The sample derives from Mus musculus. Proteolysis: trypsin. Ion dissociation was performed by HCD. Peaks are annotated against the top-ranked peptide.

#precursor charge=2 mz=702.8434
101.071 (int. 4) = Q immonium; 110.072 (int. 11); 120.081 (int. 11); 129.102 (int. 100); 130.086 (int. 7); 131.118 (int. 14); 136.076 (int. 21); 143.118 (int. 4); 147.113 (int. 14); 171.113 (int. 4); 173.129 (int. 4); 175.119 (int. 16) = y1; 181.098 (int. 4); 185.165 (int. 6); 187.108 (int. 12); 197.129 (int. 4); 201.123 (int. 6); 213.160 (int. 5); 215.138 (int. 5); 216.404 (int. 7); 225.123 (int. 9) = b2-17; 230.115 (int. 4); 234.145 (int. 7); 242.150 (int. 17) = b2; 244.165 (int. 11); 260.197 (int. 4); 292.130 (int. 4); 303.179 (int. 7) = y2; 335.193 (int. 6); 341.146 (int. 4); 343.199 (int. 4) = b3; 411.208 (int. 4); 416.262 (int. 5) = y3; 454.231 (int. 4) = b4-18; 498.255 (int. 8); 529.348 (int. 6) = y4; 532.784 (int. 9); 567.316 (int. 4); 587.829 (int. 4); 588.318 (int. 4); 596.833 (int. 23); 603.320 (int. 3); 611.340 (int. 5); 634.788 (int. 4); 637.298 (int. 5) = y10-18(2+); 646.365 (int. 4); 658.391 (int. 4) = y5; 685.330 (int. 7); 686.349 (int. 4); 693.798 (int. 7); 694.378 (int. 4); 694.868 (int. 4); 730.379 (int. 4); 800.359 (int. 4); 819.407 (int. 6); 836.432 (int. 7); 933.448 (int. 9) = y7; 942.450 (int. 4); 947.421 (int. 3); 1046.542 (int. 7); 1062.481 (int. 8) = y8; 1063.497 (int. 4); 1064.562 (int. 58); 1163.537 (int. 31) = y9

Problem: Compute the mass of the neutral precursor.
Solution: 1403.672 Da, calculated as (m/z − 1.00728) × 2.

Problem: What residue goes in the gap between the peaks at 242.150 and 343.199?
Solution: The interval measures 101.049 and matches threonine (T), residue mass 101.048.

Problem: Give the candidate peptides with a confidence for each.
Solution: {"LQTEN[Deamidated]C[Carbamidomethyl]ELLQR": "highly likely"}

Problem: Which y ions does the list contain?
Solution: y1, y2, y3, y4, y5, y7, y8 and y9.

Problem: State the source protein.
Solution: General vesicular transport factor p115 (Uso1, Q9Z1Z0), residues 811 to 821.

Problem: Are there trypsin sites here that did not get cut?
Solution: No, none.